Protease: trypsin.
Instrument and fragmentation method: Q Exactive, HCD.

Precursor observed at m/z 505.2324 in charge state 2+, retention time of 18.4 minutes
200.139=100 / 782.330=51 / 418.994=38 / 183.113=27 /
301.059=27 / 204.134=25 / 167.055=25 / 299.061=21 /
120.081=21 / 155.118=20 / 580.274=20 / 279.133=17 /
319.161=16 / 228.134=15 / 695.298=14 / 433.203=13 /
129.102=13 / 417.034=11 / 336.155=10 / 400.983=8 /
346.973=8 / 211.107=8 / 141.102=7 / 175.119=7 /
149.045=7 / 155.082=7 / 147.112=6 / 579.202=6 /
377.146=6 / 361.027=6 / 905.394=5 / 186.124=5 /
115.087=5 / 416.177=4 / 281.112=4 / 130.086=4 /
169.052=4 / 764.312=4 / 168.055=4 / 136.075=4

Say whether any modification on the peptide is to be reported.
No, none.

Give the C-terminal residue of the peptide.
It is lysine (K).

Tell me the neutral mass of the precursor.
Subtract 1.00728 from the m/z and multiply the result by 2: 1008.450 Da.

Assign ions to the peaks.
147.11 [y_1 +K] | 204.13 [y_2 +G] | 319.16 [y_3 +D] | 433.20 [y_4 +N] | 580.27 [y_5 +F] | 695.30 [y_6 +D] | 782.33 [y_7 +S] | 228.13 [b_2 +NL] | 129.10 [y_1-H2O] | 130.09 [y_1-NH3] | 186.12 [y_2-H2O] | 416.18 [y_4-NH3] | 764.31 [y_7-H2O] | 211.11 [b_2-NH3] | 200.14 [a_2] | 377.15 [int(DFN)] | 120.08 [F immonium]

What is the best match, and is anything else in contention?
NLSDFNDGK, 0.99

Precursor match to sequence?
The calculated m/z equals 505.2329; accordingly, the error equals -1.0 ppm.

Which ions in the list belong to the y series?
y1, y2, y3, y4, y5, y6 and y7.

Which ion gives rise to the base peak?
The peak at m/z 200.139 is assigned to a_2, which represents the first 2 residues (NL), charge 1+, minus CO.